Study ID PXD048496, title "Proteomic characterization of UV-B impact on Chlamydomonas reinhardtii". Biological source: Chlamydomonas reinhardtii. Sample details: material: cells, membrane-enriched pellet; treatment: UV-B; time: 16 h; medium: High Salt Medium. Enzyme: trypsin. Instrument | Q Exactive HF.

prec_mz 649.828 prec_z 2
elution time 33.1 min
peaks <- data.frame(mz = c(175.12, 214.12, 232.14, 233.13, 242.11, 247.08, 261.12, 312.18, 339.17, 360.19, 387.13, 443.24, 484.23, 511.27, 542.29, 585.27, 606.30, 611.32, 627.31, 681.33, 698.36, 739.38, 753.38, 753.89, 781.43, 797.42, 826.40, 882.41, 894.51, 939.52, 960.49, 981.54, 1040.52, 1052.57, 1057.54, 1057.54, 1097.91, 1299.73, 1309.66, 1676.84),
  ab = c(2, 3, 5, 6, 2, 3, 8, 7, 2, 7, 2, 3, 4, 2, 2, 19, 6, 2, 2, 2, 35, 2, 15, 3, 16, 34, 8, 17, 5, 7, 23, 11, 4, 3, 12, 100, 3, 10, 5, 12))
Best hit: (fo)-GGVPYVITHDGR
Assignment confidence: 75%
Next best: none close
Matched peaks:
175.12	y1
214.12	a3
232.14	y2
233.13	int(PY-CO)
242.11	b3
261.12	int(PY)
339.17	b4
360.19	int(VPY)
484.23	y4
585.27	y5
681.33	y6-NH3
698.36	y6
797.42	y7
960.49	y8
1040.52	y9-NH3
1057.54	y9